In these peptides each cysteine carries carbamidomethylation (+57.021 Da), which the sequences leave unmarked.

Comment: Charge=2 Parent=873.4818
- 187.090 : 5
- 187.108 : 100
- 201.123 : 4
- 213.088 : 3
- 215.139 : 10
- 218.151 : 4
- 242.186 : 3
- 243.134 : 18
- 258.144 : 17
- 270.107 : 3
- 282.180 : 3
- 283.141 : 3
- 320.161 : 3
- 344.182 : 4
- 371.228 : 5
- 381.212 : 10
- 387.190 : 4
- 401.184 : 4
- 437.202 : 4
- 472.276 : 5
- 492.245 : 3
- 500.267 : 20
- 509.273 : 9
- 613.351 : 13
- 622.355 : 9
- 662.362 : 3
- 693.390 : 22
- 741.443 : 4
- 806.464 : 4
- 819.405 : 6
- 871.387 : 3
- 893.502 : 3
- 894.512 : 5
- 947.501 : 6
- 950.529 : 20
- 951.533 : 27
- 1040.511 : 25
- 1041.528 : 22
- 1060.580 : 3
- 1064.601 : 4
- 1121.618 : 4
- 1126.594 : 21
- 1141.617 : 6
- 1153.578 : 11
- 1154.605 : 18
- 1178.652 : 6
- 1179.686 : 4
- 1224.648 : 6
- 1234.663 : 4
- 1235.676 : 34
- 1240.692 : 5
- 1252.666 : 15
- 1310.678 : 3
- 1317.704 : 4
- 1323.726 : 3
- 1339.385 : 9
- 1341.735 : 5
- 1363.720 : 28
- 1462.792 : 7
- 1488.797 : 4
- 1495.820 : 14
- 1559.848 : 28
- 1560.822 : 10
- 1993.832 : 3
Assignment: IETGVLKPGM(ox)VVTFAPA - medium, 75%; else IETGVLKP(ox)GMVVTFAPA - very low, 25%
The fragments leave the site open.
Peak annotations, taking the likeliest candidate: [(187.11, "y2"), (1559.85, "b15"), (693.39, "y14-17^2"), (500.27, "b5"), (243.13, "b2"), (258.14, "y3"), (613.35, "b6"), (215.14, "a2"), (1141.62, "b11"), (472.28, "a5"), (1240.69, "b12"), (1341.74, "b13"), (371.23, "TGVL internal"), (741.44, "b7"), (401.18, "PGM(ox)V internal"), (1488.80, "b14"), (344.18, "b3"), (1323.73, "b13-18"), (320.16, "TFA internal"), (662.36, "b13-18^2")]

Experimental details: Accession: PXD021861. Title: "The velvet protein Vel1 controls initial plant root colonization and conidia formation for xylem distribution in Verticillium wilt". Sampled organism(s): Verticillium dahliae JR2. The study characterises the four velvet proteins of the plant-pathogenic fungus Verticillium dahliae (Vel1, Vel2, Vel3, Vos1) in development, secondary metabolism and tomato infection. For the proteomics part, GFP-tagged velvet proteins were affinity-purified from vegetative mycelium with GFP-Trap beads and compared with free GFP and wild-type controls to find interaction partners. Peptides were produced with trypsin as the protease. The measurements were made on Q Exactive HF. The peak lists were processed by MaxQuant, which moves fragments of known charge to their 1+ m/z.